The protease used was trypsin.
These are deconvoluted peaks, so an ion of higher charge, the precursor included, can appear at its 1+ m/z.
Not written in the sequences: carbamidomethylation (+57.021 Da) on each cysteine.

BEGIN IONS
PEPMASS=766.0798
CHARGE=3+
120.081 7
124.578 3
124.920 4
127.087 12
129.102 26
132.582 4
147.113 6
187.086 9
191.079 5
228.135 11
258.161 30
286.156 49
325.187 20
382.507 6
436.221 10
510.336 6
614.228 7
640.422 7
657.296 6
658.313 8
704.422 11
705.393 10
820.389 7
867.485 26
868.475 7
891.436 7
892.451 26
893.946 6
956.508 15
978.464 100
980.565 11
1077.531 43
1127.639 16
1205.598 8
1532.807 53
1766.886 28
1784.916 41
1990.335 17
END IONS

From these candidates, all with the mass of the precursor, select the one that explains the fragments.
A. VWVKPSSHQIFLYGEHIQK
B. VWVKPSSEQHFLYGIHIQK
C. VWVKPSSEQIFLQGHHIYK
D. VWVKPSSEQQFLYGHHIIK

D, i.e. VWVKPSSEQQFLYGHHIIK.

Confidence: 99%
Identified fragments: {"147.113": "y1 +K", "510.336": "y4 +HII", "704.422": "y6 +GH", "867.485": "y7 +Y", "980.565": "y8 +L", "1127.639": "y9 +F", "892.451": "y15²⁺", "956.508": "y16²⁺ +K", "286.156": "b2 +VW", "893.946": "b15²⁺", "129.102": "y1-H2O", "1766.886": "y15-NH3", "258.161": "a2", "120.081": "imm F"}